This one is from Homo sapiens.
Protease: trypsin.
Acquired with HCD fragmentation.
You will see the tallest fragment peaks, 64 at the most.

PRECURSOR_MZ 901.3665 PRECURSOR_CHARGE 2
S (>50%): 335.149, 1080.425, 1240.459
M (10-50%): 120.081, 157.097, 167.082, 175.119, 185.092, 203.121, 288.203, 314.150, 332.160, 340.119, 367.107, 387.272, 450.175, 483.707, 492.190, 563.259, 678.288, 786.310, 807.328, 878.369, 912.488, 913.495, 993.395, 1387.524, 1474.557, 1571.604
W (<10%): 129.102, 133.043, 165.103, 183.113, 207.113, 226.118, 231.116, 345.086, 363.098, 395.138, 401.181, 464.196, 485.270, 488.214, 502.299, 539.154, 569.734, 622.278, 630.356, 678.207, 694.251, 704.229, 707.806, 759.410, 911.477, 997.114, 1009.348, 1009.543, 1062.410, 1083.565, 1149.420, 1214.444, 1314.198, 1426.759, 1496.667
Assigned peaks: 175.119 -> y1 +R; 335.149 -> y2 +C(cam); 450.175 -> y3 +D; 563.259 -> y4 +I; 678.288 -> y5 +D; 807.328 -> y6 +E; 878.369 -> y7 +A; 993.395 -> y8 +D; 1080.425 -> y9 +S; 1240.459 -> y10 +C(cam); 1387.524 -> y11 +F; 1474.557 -> y12 +S; 1571.604 -> y13 +P; 786.310 -> y13^2; 231.116 -> b2 +MV; 1062.410 -> y9-H2O; 203.121 -> a2; 157.097 -> int(PS-CO); 167.082 -> int(PS-H2O); 185.092 -> int(PS); 314.150 -> int(PSF-H2O); 332.160 -> int(PSF); 345.086 -> int(C(cam)SD-H2O); 363.098 -> int(C(cam)SD); 395.138 -> int(SFC(cam)); 492.190 -> int(PSFC(cam)); 694.251 -> int(PSFC(cam)SD); 120.081 -> F immonium; 133.043 -> C(cam) immonium
Possible peptides:
1. MVPSFC(cam)SDAEDIDC(cam)R (almost certain, 99%)
Molecular formula: C72H112N20O28S3 | Calculated mass: 1800.7117 Da | Error: +3.7 ppm | Explained intensity: 74% | Cleavages seen: 13 of 14 | From protein: Sushi, von Willebrand factor type A, EGF and pentraxin domain-containing protein 1 (SVEP1, Q4LDE5) | Position in protein: 829-843 | Organism: Homo sapiens | Stretches of unproven order: M1-V2